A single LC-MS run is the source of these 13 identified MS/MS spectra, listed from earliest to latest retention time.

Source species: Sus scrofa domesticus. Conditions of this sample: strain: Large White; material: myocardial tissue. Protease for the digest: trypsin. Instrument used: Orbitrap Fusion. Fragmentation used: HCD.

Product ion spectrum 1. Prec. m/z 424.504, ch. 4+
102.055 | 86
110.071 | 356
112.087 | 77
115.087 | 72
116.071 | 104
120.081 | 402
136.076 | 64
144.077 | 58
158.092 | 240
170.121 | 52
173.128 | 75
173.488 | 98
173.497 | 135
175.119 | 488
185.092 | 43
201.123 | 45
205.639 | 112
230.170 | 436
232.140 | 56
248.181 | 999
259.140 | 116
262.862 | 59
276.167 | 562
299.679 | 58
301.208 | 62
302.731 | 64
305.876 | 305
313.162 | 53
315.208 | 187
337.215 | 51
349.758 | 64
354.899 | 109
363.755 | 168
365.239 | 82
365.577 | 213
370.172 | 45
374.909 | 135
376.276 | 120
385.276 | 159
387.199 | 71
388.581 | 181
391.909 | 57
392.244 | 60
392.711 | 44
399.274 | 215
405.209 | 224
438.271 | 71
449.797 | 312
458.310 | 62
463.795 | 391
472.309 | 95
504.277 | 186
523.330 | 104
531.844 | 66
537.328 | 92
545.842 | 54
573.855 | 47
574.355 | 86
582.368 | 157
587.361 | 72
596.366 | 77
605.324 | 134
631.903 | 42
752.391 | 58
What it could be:
#1 (tmt)-K(tmt)RAEFTVETR (prob. 99%)
Modifications: a TMT 6/10/11-plex tag on the N-terminus and a TMT 6/10/11-plex tag on K1
Calculated monoisotopic mass: 1693.9881 Da
Annotated peaks:
mz,ion
102.06,imm. E
112.09,imm. R-NH3
120.08,imm. F
158.09,y1-NH3
173.13,internal-TV-CO
175.12,y1
201.12,internal-TV
230.17,whole tag
259.14,y2-NH3
276.17,y2
315.21,b4^3+
363.76,b2-NH3^2+
387.20,y3-H2O
399.27,b3-NH3^2+
405.21,y3
463.80,b4-NH3^2+
472.31,b4^2+
504.28,y4
537.33,b5-NH3^2+
545.84,b5^2+
587.36,b6-H2O^2+
596.37,b6^2+
605.32,y5
752.39,y6

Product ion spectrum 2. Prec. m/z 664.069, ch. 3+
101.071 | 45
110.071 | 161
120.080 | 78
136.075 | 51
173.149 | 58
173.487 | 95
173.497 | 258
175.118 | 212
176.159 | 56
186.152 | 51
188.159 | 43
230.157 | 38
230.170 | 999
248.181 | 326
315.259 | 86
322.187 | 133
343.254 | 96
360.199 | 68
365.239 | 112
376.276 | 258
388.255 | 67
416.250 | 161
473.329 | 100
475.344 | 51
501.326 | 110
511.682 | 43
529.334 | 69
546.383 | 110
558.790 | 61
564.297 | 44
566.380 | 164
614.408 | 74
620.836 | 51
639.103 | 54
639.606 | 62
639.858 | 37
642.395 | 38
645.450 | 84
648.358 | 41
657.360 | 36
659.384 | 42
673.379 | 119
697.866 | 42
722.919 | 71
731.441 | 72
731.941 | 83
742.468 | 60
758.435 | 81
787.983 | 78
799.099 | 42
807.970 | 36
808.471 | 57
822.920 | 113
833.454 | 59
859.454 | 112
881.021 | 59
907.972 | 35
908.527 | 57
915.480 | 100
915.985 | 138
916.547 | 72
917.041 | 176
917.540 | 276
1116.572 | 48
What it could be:
#1 (tmt)-WISQDK(tmt)EVAVK(tmt) (prob. 99%)
Modifications: a TMT 6/10/11-plex tag on the N-terminus, a TMT 6/10/11-plex tag on K6 and a TMT 6/10/11-plex tag on K11
Calculated monoisotopic mass: 1989.1867 Da
Annotated peaks:
mz,ion
101.07,imm. Q
230.17,whole tag
376.28,y1
388.26,a1
416.25,b1
475.34,y2
529.33,b2
546.38,y3
566.38,y6^2+
645.45,y4
673.38,b7^2+
722.92,b8^2+
731.44,y9^2+
731.94,y9^2+ 13C
758.44,b9^2+
787.98,y10^2+
807.97,b10^2+
808.47,b10^2+ 13C
859.45,b5

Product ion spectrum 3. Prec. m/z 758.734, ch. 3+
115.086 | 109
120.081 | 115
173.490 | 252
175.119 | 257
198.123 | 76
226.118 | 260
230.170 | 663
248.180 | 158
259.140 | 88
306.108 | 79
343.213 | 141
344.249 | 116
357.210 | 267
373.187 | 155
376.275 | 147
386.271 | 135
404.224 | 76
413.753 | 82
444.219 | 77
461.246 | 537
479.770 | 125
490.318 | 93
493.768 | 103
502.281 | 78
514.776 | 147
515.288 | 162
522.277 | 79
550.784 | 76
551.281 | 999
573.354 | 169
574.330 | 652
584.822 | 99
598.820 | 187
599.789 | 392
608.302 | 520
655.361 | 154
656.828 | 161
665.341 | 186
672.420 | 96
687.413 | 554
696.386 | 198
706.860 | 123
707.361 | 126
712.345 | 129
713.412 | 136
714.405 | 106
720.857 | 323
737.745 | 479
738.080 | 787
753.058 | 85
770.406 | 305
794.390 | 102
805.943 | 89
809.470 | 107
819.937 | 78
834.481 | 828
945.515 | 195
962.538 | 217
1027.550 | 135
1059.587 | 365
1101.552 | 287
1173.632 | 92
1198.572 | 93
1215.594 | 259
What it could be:
#1 (tmt)-RPTEIC(cam)DNPQFIIGGATR (prob. 99%)
Modifications: a TMT 6/10/11-plex tag on the N-terminus and carbamidomethylation on C6
Calculated monoisotopic mass: 2273.1789 Da
Annotated peaks:
mz,ion
120.08,imm. F
175.12,y1
198.12,internal-PQ-CO
226.12,internal-PQ
230.17,whole tag
259.14,y2-NH3
357.21,b4^2+
373.19,internal-PQF
386.27,b1
404.22,y4
413.75,b5^2+
444.22,y5-NH3
461.25,y5
493.77,b6^2+
551.28,b7^2+
574.33,y6
599.79,b8-NH3^2+
608.30,b8^2+
656.83,b9^2+
687.41,y7
696.39,b4-NH3
712.35,b10-NH3^2+
713.41,b4
720.86,b10^2+
753.06,prec-NH3^3+
794.39,b11^2+
809.47,b5-NH3
834.48,y8
945.52,y9-NH3
962.54,y9
1059.59,y10
1101.55,b7
1173.63,y11
1198.57,b8-NH3
1215.59,b8

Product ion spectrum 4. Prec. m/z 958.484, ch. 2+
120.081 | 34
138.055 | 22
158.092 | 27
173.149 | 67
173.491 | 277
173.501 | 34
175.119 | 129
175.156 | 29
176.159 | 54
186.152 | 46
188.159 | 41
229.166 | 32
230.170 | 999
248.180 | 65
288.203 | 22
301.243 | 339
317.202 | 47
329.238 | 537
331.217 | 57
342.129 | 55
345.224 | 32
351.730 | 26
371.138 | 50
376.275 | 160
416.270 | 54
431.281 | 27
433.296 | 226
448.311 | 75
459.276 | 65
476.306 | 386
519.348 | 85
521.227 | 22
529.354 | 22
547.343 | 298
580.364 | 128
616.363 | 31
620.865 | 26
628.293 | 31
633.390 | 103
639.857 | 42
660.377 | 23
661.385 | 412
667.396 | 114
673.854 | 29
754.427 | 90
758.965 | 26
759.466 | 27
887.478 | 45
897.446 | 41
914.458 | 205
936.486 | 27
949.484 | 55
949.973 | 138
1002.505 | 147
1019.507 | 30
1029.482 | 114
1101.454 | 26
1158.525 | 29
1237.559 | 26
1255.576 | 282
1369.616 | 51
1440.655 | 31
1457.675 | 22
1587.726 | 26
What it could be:
#1 (tmt)-VFANPEDC(cam)SSFGK(tmt) (prob. 99%)
Modifications: a TMT 6/10/11-plex tag on the N-terminus, carbamidomethylation on C8 and a TMT 6/10/11-plex tag on K13
Calculated monoisotopic mass: 1914.9551 Da
Annotated peaks:
mz,ion
120.08,imm. F
230.17,whole tag
301.24,a1
329.24,b1
342.13,internal-PED
376.28,y1
416.27,y2-NH3
433.30,y2
448.31,a2
476.31,b2
519.35,a3
547.34,b3
580.36,y3
628.29,y9^2+
633.39,a4
661.39,b4
667.40,y4
754.43,y5
887.48,b6
914.46,y6
949.48,prec-H2O^2+
949.97,prec-NH3^2+
1002.51,b7
1029.48,y7
1158.53,y8
1237.56,y9-H2O
1255.58,y9
1369.62,y10
1440.66,y11
1587.73,y12

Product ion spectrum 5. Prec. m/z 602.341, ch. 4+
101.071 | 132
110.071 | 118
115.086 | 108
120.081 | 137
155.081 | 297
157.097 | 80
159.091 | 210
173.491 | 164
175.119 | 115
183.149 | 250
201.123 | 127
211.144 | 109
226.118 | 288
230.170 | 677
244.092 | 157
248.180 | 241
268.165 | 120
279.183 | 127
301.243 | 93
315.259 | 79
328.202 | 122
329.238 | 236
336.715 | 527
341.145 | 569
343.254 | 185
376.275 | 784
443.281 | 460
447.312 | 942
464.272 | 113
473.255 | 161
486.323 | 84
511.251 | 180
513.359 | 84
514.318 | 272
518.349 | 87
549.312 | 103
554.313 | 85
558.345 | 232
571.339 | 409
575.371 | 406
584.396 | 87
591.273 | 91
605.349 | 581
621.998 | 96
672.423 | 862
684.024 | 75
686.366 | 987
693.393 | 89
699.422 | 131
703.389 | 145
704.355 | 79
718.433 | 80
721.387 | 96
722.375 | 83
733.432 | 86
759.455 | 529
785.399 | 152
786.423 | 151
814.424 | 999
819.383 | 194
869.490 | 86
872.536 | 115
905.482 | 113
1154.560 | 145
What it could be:
#1 (tmt)-VNAGDQPGADLGPLISPQAK(tmt) (prob. 99%)
Modifications: a TMT 6/10/11-plex tag on the N-terminus and a TMT 6/10/11-plex tag on K20
Calculated monoisotopic mass: 2405.3320 Da
Annotated peaks:
mz,ion
101.07,imm. Q
155.08,internal-PG
183.15,internal-PL-CO
201.12,internal-IS
211.14,internal-PL
226.12,internal-QP
230.17,whole tag
244.09,internal-DQ
268.17,internal-LGP
301.24,a1
328.20,y4-NH3^2+
329.24,b1
336.72,y4^2+
341.15,internal-DQP
376.28,y1
443.28,b2
447.31,y2
486.32,a3
511.25,internal-PGADLG
514.32,b3
554.31,b4-NH3
558.35,y3-NH3
571.34,b4
575.37,y3
672.42,y4
686.37,b5
759.46,y5
814.42,b6
872.54,y6
1154.56,b10

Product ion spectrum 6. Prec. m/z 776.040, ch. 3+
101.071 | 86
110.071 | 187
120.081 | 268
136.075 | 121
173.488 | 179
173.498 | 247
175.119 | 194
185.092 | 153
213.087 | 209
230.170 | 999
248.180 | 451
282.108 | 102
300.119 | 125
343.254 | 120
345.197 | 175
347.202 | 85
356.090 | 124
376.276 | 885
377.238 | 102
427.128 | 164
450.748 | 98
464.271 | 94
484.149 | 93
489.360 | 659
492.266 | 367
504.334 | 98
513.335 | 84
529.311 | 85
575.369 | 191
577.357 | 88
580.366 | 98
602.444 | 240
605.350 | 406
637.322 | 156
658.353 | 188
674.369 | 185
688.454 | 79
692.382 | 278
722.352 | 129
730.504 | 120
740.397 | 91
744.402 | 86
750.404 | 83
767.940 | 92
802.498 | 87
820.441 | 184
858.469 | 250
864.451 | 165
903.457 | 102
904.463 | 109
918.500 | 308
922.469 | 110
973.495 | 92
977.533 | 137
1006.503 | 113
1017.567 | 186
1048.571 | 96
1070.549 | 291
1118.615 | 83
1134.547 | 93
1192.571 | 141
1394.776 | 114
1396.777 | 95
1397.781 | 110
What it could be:
#1 (tmt)-DFLSQEGADPDSIEM(ox)VATR (prob. 99%)
Modifications: a TMT 6/10/11-plex tag on the N-terminus and oxidation on M15
Calculated monoisotopic mass: 2325.0997 Da
Annotated peaks:
mz,ion
101.07,imm. Q
120.08,imm. F
175.12,y1
230.17,whole tag
282.11,internal-PDS-H2O
300.12,internal-PDS
345.20,b1
347.20,y3
464.27,a2
492.27,b2
529.31,y5-CH4SO
577.36,a3
605.35,b3
658.35,y6-CH4SO
674.37,b4-H2O
692.38,b4
722.35,y6
820.44,b5
858.47,y8-CH4SO
904.46,y8-H2O
922.47,y8
973.50,y9-CH4SO
1006.50,b7
1070.55,y10-CH4SO
1134.55,y10
1192.57,b9
Likely also present: (tmt)-FMELNLAQK(tmt) (2+), giving y1 376.28, y2 504.33, y3 575.37, b3 637.32, y4 688.45, b4 750.40, y5 802.50, b5 864.45, b6 977.53, b7 1048.57

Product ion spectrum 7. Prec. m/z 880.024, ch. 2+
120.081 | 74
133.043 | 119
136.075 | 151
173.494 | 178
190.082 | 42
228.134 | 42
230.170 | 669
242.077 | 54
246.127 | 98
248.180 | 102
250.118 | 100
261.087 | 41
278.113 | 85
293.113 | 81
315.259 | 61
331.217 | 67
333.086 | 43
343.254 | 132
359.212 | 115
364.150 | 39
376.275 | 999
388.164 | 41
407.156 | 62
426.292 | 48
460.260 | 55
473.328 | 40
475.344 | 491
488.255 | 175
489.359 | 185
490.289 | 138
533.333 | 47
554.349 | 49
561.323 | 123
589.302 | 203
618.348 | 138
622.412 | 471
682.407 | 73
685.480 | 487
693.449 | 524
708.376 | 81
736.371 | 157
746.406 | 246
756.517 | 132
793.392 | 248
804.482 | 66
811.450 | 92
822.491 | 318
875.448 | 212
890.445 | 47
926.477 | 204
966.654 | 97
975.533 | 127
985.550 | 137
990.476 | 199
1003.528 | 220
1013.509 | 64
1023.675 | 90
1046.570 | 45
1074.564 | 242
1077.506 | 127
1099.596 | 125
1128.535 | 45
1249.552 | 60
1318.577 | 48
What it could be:
#1 (tmt)-EETFGPLAPVIK(tmt) (prob. 99%)
Modifications: a TMT 6/10/11-plex tag on the N-terminus and a TMT 6/10/11-plex tag on K12
Calculated monoisotopic mass: 1758.0333 Da
Annotated peaks:
mz,ion
120.08,imm. F
230.17,whole tag
331.22,a1
359.21,b1
376.28,y1
460.26,a2
488.26,b2
489.36,y2
589.30,b3
685.48,y4
708.38,a4
736.37,b4
756.52,y5
793.39,b5
890.45,b6
966.65,y7
975.53,a7
1003.53,b7
1023.68,y8
1046.57,a8
1074.56,b8

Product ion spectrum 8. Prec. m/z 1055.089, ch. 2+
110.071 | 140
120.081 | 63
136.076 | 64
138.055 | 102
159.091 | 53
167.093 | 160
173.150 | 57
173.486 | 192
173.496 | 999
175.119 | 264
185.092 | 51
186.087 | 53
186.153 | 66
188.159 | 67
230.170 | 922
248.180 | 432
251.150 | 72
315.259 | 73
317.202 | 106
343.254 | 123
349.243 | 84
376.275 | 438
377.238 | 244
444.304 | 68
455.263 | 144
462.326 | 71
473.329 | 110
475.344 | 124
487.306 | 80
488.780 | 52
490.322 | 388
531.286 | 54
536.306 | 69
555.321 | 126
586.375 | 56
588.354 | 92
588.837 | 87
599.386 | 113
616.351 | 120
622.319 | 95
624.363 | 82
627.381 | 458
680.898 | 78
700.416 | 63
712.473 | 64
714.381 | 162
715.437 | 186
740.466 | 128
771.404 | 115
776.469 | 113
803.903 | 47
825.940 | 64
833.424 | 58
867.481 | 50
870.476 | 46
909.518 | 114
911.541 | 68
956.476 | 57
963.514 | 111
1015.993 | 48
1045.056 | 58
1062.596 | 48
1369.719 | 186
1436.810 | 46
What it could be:
#1 (tmt)-FLHIPTMENGPELILR (prob. 90%)
Modifications: a TMT 6/10/11-plex tag on the N-terminus
Calculated monoisotopic mass: 2108.1655 Da
Annotated peaks:
mz,ion
110.07,imm. H
120.08,imm. F
175.12,y1
230.17,whole tag
349.24,a1
377.24,b1
462.33,a2
490.32,b2
599.39,a3
627.38,b3
712.47,a4
740.47,b4
1369.72,b10

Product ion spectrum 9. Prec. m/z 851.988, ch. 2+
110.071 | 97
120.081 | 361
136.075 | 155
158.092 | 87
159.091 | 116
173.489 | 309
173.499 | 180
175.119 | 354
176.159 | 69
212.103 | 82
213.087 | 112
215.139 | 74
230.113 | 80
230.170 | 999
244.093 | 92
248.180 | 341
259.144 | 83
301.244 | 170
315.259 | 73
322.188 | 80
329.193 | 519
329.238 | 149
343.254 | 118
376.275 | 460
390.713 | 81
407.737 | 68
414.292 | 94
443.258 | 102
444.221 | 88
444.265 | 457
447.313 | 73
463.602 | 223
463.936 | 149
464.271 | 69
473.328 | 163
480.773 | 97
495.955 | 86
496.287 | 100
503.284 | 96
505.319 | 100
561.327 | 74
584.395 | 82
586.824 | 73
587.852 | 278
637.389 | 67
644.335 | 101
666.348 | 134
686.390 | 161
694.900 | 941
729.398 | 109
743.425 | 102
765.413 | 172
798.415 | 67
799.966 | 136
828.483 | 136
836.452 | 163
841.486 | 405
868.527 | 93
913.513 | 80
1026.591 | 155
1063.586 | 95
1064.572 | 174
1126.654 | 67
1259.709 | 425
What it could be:
#1 (tmt)-VDPVSGGLSNLLFR (prob. 90%)
Modifications: a TMT 6/10/11-plex tag on the N-terminus
Calculated monoisotopic mass: 1701.9617 Da
Annotated peaks:
mz,ion
120.08,imm. F
158.09,y1-NH3
175.12,y1
230.17,whole tag
301.24,a1
322.19,y2
329.24,b1
444.27,b2
1063.59,y10
1259.71,y12

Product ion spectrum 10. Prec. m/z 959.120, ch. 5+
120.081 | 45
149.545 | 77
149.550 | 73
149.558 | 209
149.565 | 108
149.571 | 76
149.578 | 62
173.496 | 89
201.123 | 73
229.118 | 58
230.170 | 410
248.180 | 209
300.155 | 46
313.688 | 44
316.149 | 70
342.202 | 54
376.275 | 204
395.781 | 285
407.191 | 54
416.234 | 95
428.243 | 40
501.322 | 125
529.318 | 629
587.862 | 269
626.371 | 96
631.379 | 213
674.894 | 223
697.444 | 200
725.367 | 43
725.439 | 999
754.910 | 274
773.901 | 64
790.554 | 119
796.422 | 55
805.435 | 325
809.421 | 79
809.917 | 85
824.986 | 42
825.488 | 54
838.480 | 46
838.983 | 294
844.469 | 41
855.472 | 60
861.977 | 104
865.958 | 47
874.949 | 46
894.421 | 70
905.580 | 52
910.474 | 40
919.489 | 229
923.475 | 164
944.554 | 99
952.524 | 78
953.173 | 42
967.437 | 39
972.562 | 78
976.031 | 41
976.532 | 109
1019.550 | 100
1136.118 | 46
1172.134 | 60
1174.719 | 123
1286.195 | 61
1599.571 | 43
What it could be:
#1 (tmt)-EGIPVPPPDTSK(tmt)PLGPDDAIDALSLDLTC(cam)SSPTADGK(tmt)K(tmt) (prob. 99%)
Modifications: a TMT 6/10/11-plex tag on the N-terminus, a TMT 6/10/11-plex tag on K12, carbamidomethylation on C29, a TMT 6/10/11-plex tag on K37 and a TMT 6/10/11-plex tag on K38
Calculated monoisotopic mass: 4790.5711 Da
Annotated peaks:
mz,ion
201.12,internal-LS
229.12,internal-ID
230.17,whole tag
300.16,internal-DAI
316.15,internal-SLD
342.20,internal-LDL
376.28,y1
395.78,y3^2+
407.19,internal-PPPD
416.23,b2
501.32,a3
529.32,b3
587.86,y7^2+
626.37,b4
631.38,y8^2+
674.89,y9^2+
697.44,a5
725.44,b5
754.91,y10^2+
790.55,y3
796.42,y11-H2O^2+
805.44,y11^2+
838.98,b12^2+
855.47,internal-PPDTSK(tmt)
861.98,y12^2+
905.58,y4
919.49,y13^2+
972.56,b15^2+
976.03,y14^2+
1019.55,y15^2+
1136.12,b18^2+
1174.72,y7

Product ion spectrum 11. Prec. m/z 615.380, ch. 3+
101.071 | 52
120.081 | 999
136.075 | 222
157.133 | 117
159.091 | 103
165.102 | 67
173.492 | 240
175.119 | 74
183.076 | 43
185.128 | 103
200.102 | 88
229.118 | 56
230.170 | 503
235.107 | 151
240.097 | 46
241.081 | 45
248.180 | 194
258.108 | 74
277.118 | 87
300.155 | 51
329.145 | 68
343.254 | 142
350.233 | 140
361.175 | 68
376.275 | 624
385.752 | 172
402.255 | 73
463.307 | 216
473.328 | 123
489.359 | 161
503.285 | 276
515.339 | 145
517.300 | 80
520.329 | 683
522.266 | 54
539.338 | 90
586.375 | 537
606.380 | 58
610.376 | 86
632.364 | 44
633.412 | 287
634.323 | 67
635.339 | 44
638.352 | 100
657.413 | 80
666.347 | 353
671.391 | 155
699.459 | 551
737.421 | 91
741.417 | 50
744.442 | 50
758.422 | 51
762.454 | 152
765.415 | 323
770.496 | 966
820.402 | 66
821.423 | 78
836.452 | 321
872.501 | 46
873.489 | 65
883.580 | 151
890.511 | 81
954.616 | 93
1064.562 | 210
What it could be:
#1 (tmt)-TALALAIAQELGSK(tmt) (prob. 99%)
Modifications: a TMT 6/10/11-plex tag on the N-terminus and a TMT 6/10/11-plex tag on K14
Calculated monoisotopic mass: 1843.1184 Da
Annotated peaks:
mz,ion
101.07,imm. Q
157.13,internal-AL-CO
185.13,internal-AL
200.10,internal-AQ
230.17,whole tag
240.10,internal-QE-H2O
258.11,internal-QE
300.16,internal-ELG
329.15,internal-AQE
376.28,y1
402.26,b2
463.31,y2
515.34,b3
520.33,y3
586.38,b4
633.41,y4
699.46,b5
744.44,y5-H2O
762.45,y5
770.50,b6
872.50,y6-H2O
873.49,y6-NH3
883.58,b7
890.51,y6
954.62,b8

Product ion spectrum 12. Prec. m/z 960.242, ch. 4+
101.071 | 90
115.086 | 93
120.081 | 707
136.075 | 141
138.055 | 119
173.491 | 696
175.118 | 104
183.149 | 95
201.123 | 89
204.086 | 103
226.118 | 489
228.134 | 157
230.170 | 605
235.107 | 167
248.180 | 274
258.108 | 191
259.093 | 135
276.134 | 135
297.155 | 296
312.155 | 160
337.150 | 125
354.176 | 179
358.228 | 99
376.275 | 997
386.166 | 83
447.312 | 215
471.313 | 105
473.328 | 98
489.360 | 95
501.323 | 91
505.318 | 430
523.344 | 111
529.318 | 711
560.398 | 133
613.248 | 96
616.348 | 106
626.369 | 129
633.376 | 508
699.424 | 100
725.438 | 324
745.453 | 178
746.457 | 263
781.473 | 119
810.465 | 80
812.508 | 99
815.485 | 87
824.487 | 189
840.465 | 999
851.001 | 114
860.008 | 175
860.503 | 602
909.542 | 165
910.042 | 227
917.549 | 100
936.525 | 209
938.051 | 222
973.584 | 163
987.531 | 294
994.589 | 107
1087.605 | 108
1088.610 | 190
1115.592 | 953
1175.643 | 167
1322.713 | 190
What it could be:
#1 (tmt)-GLEPVDFQPQAGFAAEGVESGTVFSDINLQEK(tmt) (prob. 90%)
Modifications: a TMT 6/10/11-plex tag on the N-terminus and a TMT 6/10/11-plex tag on K32
Calculated monoisotopic mass: 3836.9514 Da
Annotated peaks:
mz,ion
101.07,imm. Q
120.08,imm. F
201.12,internal-TV
226.12,internal-QP
228.13,internal-IN
230.17,whole tag
235.11,internal-FS
258.11,internal-QE
276.13,internal-FQ
297.16,internal-PQA
312.16,internal-PVD
354.18,internal-QPQ
376.28,y1
501.32,a3
505.32,y2
529.32,b3
616.35,y3-NH3
626.37,b4
633.38,y3
725.44,b5
746.46,y4
840.47,b6
860.50,y5
973.58,y6
987.53,b7
1088.61,y7
1115.59,b8
1175.64,y8
1322.71,y9

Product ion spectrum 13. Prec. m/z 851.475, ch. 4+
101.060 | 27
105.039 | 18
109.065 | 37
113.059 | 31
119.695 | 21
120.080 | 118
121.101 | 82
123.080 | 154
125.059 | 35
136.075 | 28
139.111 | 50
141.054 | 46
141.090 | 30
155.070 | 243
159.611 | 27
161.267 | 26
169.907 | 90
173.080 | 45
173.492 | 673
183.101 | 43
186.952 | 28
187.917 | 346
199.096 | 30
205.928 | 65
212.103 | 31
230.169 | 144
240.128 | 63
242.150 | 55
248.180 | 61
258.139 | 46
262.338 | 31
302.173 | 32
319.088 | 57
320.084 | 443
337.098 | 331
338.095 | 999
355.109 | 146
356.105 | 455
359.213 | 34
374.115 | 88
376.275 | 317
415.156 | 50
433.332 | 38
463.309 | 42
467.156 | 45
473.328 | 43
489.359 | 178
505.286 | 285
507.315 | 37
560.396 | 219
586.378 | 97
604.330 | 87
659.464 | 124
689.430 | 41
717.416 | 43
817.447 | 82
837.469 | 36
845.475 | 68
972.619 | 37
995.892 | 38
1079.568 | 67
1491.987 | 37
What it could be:
#1 (tmt)-VAGM(ox)LQSFQGNDVAAIAGGLVDAEALVALK(tmt) (prob. 90%)
Modifications: a TMT 6/10/11-plex tag on the N-terminus, oxidation on M4 and a TMT 6/10/11-plex tag on K30
Calculated monoisotopic mass: 3401.8634 Da
Annotated peaks:
mz,ion
120.08,imm. F
230.17,whole tag
376.28,y1
489.36,y2
560.40,y3
604.33,b4
659.46,y4
717.42,b5
845.48,b6
972.62,y7
1079.57,b8